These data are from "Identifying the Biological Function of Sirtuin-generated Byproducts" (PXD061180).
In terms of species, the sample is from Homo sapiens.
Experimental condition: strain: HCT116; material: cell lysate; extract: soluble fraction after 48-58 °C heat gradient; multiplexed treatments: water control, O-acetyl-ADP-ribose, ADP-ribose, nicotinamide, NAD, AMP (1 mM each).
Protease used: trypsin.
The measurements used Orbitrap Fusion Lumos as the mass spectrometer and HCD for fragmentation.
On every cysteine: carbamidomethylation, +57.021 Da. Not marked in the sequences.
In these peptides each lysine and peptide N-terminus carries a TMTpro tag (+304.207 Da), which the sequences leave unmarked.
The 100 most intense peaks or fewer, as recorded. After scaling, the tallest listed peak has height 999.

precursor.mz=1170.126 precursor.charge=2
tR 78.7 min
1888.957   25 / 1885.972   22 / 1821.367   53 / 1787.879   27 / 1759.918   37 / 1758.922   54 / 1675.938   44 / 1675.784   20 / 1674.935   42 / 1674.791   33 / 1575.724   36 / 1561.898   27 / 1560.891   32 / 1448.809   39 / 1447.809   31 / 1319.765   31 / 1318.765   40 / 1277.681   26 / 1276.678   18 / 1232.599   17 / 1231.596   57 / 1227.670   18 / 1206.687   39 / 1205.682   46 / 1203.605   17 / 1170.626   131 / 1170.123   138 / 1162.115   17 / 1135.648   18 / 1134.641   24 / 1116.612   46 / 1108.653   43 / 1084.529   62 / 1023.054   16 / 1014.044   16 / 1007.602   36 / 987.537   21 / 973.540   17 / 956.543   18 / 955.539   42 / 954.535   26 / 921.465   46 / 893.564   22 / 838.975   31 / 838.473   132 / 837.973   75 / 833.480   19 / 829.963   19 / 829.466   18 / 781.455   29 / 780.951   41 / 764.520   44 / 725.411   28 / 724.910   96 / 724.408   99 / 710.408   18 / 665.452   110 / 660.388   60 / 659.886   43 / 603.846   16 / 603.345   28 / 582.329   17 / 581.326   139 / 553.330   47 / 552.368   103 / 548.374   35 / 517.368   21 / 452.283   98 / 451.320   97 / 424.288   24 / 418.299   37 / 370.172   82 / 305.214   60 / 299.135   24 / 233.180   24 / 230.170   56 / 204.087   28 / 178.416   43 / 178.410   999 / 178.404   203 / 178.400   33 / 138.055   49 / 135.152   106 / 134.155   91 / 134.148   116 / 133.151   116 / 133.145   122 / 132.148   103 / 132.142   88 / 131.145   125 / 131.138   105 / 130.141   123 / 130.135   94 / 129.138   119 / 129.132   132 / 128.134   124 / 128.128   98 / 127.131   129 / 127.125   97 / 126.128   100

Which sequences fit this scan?
FEPNEYFTNEVLTK
How sure: 0.99

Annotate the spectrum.
y1 (451.320), y2 (552.368), y3 (665.452), y4 (764.520), y5 (893.564), y6 (1007.602), y7 (1108.653), y12 (1758.922), b1 (452.283), b2 (581.326), b5 (921.465), b6 (1084.529), b7 (1231.596), b10 (1575.724), b11 (1674.791), b12 (1787.879), a1 (424.288), a2 (553.330), a7 (1203.605), prec^2+ (1170.123), whole tag (305.214), tag reporter (126.128), tag reporter (127.125), tag reporter (127.131), tag reporter (128.128), tag reporter (128.134), tag reporter (129.132), tag reporter (129.138), tag reporter (130.135), tag reporter (130.141), tag reporter (131.138), tag reporter (131.145), tag reporter (132.142), tag reporter (132.148), tag reporter (133.145), tag reporter (133.151), tag reporter (134.148), tag reporter (134.155), tag reporter (135.152), b2 13C (582.329), prec^2+ 13C (1170.626), b7 13C (1232.599), b11 13C (1675.784), y12 13C (1759.918)

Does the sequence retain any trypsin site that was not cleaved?
It has none.

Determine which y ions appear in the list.
y1, y2, y3, y4, y5, y6, y7 and y12.

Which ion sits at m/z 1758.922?
You are looking at y12 at m/z 1758.922, which corresponds to the last 12 residues (PNEYFTNEVLTK), charge 1+.